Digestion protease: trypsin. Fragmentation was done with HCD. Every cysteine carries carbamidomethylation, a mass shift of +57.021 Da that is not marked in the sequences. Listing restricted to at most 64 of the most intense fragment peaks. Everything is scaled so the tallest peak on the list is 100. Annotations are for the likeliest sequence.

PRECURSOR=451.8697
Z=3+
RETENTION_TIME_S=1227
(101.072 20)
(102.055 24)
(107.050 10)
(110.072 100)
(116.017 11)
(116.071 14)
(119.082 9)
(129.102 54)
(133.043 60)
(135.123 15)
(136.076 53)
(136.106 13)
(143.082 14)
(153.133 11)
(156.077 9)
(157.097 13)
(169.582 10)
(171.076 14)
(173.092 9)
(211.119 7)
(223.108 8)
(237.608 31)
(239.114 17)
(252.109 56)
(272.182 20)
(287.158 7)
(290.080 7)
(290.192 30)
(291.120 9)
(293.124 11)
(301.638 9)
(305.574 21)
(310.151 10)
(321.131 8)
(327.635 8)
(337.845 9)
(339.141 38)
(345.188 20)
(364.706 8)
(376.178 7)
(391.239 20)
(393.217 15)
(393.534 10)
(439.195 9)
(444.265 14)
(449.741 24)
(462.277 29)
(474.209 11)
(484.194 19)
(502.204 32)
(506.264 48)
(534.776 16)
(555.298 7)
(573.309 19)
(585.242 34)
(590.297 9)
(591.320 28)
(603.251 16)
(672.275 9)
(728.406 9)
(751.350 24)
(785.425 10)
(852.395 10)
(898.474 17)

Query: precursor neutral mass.
(m/z − 1.00728) × 3 = 1352.587 Da.

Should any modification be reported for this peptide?
Yes, the peptide carries a heavy SILAC label on K11.

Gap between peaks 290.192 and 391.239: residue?
The observed gap, 101.047, agrees with the residue mass of threonine (T), 101.048.

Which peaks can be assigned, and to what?
153.13: y1 +K[Label:13C(6)]; 290.19: y2 +H; 391.24: y3 +T; 462.28: y4 +A; 591.32: y5 +E; 751.35: y6 +C; 376.18: y6^2; 852.40: y7 +T; 252.11: b2 +HN; 339.14: b3 +S; 502.20: b4 +Y; 603.25: b5 +T; 135.12: y1-H2O; 136.11: y1-NH3; 272.18: y2-H2O; 444.27: y4-H2O; 573.31: y5-H2O; 287.16: y5-H2O^2; 321.13: b3-H2O; 484.19: b4-H2O; 585.24: b5-H2O; 293.12: b5-H2O^2; 474.21: a4; 173.09: internal-AT; 211.12: internal-TH-CO; 239.11: internal-TH; 290.08: internal-CE; 310.15: internal-ATH; 439.20: internal-EATH; 102.06: imm. E; 110.07: imm. H; 133.04: imm. C(cam); 136.08: imm. Y

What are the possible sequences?
HNSYTCEATHK[Label:13C(6)]
Confidence: 99%

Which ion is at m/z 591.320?
m/z 591.320: y5, the last 5 residues (EATHK), charge 1+.

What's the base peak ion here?
For m/z 110.072, the assignment is imm. H: the immonium ion of histidine.